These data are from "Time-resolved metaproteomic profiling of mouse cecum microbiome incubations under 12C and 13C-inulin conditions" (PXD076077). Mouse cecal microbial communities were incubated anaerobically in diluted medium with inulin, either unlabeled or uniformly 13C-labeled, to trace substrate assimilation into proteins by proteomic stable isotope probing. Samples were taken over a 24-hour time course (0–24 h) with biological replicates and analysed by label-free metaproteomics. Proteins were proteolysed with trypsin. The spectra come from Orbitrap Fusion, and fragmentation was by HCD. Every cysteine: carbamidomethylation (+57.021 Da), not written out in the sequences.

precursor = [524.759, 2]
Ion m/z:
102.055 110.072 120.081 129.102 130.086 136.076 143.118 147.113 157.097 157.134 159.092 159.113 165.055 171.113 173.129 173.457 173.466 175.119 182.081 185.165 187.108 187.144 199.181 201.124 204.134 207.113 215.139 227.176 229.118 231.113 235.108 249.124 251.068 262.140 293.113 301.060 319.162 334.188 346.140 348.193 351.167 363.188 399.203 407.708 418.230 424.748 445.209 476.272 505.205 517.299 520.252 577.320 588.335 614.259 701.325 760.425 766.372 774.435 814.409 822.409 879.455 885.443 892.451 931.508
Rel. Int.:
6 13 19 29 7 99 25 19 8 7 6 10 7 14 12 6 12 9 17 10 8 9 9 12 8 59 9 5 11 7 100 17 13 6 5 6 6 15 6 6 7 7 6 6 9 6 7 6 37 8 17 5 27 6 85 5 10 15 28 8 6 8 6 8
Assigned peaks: {"182.081": "y1 +Y", "505.205": "y4 +HGE", "701.325": "y6 +PV", "351.167": "y6(2+)", "814.409": "y7 +I", "407.708": "y7(2+)", "885.443": "y8 +A", "235.108": "b2 +YA", "348.193": "b3 +I", "293.113": "y2-18", "207.113": "a2", "334.188": "PVH internal", "520.252": "PVHGE internal", "102.055": "imm(E)", "110.072": "imm(H)", "136.076": "imm(Y)"}
Interpretation: YAIPVHGEY
Confidence: 0.98
Not ruled out: -
Bonds covered: 5 of 8
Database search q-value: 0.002
Termini: one end was not made by the enzyme